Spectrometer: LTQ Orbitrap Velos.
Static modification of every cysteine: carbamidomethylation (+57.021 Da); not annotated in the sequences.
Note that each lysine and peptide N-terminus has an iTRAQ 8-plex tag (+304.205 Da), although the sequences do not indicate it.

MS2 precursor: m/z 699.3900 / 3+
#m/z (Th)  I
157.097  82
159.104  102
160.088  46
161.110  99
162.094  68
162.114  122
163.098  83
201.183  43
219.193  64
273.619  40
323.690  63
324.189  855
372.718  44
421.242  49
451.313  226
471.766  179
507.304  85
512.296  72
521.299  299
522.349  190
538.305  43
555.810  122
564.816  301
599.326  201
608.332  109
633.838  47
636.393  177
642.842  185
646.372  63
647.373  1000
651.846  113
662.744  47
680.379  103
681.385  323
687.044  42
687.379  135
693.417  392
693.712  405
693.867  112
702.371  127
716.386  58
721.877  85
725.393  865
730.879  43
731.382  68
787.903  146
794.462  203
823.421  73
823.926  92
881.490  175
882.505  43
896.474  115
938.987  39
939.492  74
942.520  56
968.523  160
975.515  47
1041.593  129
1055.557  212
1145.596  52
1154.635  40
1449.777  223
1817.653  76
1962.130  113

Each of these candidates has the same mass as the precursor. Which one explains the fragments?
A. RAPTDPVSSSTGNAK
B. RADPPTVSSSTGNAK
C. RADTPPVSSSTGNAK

Answer: B (RADPPTVSSSTGNAK). Matched b and y ion counts: 20 for A, 26 for B and 24 for C.

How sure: 99%
Identified fragments: 324.189 b3++, 372.718 b4++, 421.242 b5++, 451.313 y1+, 471.766 b6++, 512.296 b7-H2O++, 521.299 b7++, 522.349 y2+, 555.810 b8-H2O++, 564.816 b8++, 599.326 b9-H2O++, 608.332 b9++, 636.393 y3+, 642.842 b10-H2O++, 647.373 b3+, 651.846 b10++, 693.417 y4+, 693.712 prec-NH3+++, 702.371 b11++, 716.386 y12-H2O++, 721.877 b12-H2O++, 725.393 y12++, 730.879 b12++, 731.382 b12++ M+1, 787.903 b13++, 794.462 y5+, 823.421 b14++, 823.926 b14++ M+1, 881.490 y6+, 882.505 y6+ M+1, 942.520 b6+, 968.523 y7+, 1041.593 b7+, 1055.557 y8+, 1154.635 y9+, 1449.777 y12+